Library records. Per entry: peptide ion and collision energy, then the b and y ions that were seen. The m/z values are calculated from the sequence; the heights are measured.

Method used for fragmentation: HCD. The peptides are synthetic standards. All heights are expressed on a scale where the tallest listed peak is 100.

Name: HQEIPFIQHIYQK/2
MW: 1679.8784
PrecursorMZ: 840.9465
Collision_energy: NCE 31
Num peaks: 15
266.1248 67 b2
395.1674 53 b3
438.2347 26 y3
508.2514 52 b4
551.3188 12 y4
565.7907 31 b9²⁺
587.3244 11 y9²⁺
622.3328 17 b10²⁺
688.3777 17 y5
816.4363 12 y6
865.4567 13 b7
993.5153 25 b8
1130.5741 8 b9
1173.6415 100 y9
1415.7682 24 y11

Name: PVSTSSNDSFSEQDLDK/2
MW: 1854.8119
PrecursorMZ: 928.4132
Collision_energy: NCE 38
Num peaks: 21
147.1128 28 y1
197.1284 100 b2
262.1397 47 y2
284.1605 56 b3
375.2238 34 y3
385.2082 10 b4
490.2508 44 y4
618.3093 35 y5
673.3151 1 b7
747.3519 23 y6
788.3421 6 b8
834.3840 62 y7
875.3741 2 b9
981.4524 25 y8
1068.4844 33 y9
1183.5114 13 y10
1297.5543 8 y11
1384.5863 12 y12
1471.6183 9 y13
1572.6660 4 y14
1659.6980 5 y15

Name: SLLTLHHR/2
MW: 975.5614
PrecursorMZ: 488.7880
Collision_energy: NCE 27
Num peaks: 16
175.1190 25 y1
201.1234 71 b2
281.6641 7 y4²⁺
312.1779 29 y2
314.2074 13 b3
332.1879 28 y5²⁺
388.7299 84 y6²⁺
415.2551 13 b4
445.2720 15 y7²⁺
449.2368 51 y3
528.3392 2 b5
562.3209 39 y4
663.3685 100 y5
665.3981 7 b6
776.4526 85 y6
802.4570 6 b7

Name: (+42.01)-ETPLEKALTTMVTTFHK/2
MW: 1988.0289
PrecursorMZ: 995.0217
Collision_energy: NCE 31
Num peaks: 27
147.1128 9 y1
273.1081 8 b2
284.1717 38 y2
370.1609 19 b3
431.2401 19 y3
483.2449 15 b4
532.2878 18 y4
612.2875 9 b5
633.3355 22 y5
678.8576 6 b12²⁺
689.3816 15 y12²⁺
732.4039 12 y6
753.9029 8 y13²⁺
810.4449 6 y14²⁺
811.4196 30 b7
858.9713 100 y15²⁺
863.4444 11 y7
909.4951 45 y16²⁺
921.9689 19 b16²⁺
924.5037 21 b8
964.4921 35 y8
1025.5514 6 b9
1065.5398 44 y9
1178.6238 43 y10
1249.6609 62 y11
1377.7559 29 y12
1506.7985 10 y13

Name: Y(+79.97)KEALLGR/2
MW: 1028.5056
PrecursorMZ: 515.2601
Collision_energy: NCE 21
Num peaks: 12
175.1190 12 y1
232.1404 61 y2
345.2245 56 y3
372.1319 56 b2
393.7452 14 y7²⁺
458.3085 38 y4
501.1745 39 b3
529.3456 74 y5
572.2116 37 b4
658.3882 100 y6
685.2957 50 b5
798.3798 44 b6

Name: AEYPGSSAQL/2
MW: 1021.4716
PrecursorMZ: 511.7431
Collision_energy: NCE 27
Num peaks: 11
132.1019 66 y1
201.0870 65 b2
260.1605 17 y2
364.1503 25 b3
562.2831 3 y6
605.2566 7 b6
659.3359 100 y7
692.2886 19 b7
763.3257 12 b8
822.3992 18 y8
891.3843 20 b9

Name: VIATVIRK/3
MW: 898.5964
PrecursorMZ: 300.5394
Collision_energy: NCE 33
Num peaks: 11
147.1128 21 y1
213.1598 12 b2
258.1868 10 y4²⁺
284.1969 2 b3
303.2139 21 y2
308.7107 13 y5²⁺
344.2292 3 y6²⁺
416.2980 100 y3
515.3664 91 y4
616.4141 82 y5
687.4512 55 y6

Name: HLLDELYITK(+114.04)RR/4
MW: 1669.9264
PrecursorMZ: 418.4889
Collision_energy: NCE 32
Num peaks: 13
175.1190 6 y1
251.1503 22 b2
287.1826 1 y3²⁺
337.7065 7 y4²⁺
364.2343 7 b3
394.2485 37 y5²⁺
475.7802 100 y6²⁺
479.2613 23 b4
532.3222 20 y7²⁺
596.8435 3 y8²⁺
608.3038 29 b5
674.4056 1 y4
721.3879 5 b6

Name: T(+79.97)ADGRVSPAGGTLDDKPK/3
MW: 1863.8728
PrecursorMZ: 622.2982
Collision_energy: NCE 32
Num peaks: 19
147.1128 10 y1
244.1656 50 y2
358.2029 20 y6²⁺
372.2605 25 y3
408.7267 17 y7²⁺
437.2375 13 y8²⁺
465.7482 47 y9²⁺
487.2875 27 y4
549.7931 28 y11²⁺
602.3144 88 y5
715.3985 64 y6
749.4046 34 y15²⁺
806.9181 74 y16²⁺
816.4462 24 y7
842.4366 68 y17²⁺
873.4677 23 y8
930.4891 100 y9
1001.5262 25 y10
1098.5790 10 y11

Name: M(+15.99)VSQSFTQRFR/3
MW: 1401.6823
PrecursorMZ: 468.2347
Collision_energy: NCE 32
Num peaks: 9
175.1190 11 y1
247.1111 5 b2
322.1874 3 y2
354.2010 5 y5²⁺
427.7352 8 y6²⁺
471.2512 18 y7²⁺
535.2805 19 y8²⁺
578.7965 100 y9²⁺
628.3307 18 y10²⁺

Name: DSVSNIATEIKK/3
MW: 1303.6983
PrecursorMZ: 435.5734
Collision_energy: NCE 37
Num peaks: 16
147.1128 33 y1
203.0663 45 b2
275.2078 77 y2
302.1347 43 b3
309.6947 6 y5²⁺
345.2133 1 y6²⁺
388.2918 37 y3
502.2928 3 y9²⁺
503.2096 3 b5
517.3344 18 y4
616.2937 8 b6
618.3821 67 y5
689.4192 100 y6
802.5033 26 y7
916.5462 9 y8
1003.5782 15 y9